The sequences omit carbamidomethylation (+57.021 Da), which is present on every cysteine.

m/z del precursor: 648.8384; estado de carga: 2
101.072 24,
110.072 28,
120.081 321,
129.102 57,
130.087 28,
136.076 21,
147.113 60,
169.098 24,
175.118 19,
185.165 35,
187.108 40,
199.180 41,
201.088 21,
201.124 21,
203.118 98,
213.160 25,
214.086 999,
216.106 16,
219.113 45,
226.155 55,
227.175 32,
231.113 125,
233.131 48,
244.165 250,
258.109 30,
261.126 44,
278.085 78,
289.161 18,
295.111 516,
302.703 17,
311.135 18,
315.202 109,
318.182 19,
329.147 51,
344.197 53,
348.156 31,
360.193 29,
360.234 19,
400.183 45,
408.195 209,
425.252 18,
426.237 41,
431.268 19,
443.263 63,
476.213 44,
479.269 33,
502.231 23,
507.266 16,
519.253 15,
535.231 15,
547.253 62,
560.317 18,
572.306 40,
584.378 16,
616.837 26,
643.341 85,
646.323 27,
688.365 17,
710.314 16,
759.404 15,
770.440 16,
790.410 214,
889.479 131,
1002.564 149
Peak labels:
  147.113 y1 +K
  244.165 y2 +P
  315.202 y3 +A
  443.263 y4 +Q
  572.306 y5 +E
  643.341 y6 +A
  790.410 y7 +F
  889.479 y8 +V
  1002.564 y9 +L
  295.111 b2 +FM[Oxidation]
  408.195 b3 +L
  507.266 b4 +V
  129.102 y1-H2O
  130.087 y1-NH3
  226.155 y2-H2O
  425.252 y4-H2O
  426.237 y4-NH3
  231.113 b2-CH4SO
  344.197 b3-CH4SO
  479.269 a4
  616.837 parent-CH4SO(2+)
  169.098 int. AP
  185.165 int. LV-CO
  201.088 int. AE
  213.160 int. LV
  219.113 int. FA
  233.131 int. M[Oxidation]L-CO
  258.109 int. EQ
  261.126 int. M[Oxidation]L
  311.135 int. AEQ-H2O
  318.182 int. VFA
  329.147 int. AEQ
  348.156 int. FAE
  360.193 int. M[Oxidation]LV
  400.183 int. AEQA
  431.268 int. LVFA
  476.213 int. FAEQ
  101.072 imm Q
  120.081 imm F
Call: FM[Oxidation]LVFAEQAPK
Reliability: almost certain, 99%
Other possibilities: none in contention
PTMs: oxidation on M2
Calculated monoisotopic mass: 1295.6584 Da
Explained intensity: 65%
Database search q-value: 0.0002
Protein match: Mitochondrial import inner membrane translocase subunit Tim10B (tin-9.2, Q9Y0V2)
Location: 59-69
Protein's organism: Caenorhabditis elegans
Neutral mass: 1295.662 Da

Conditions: The study's record names Caenorhabditis elegans and Homo sapiens. Peptides were produced with trypsin as the protease. Which instrument and fragmentation? Q Exactive HF and HCD.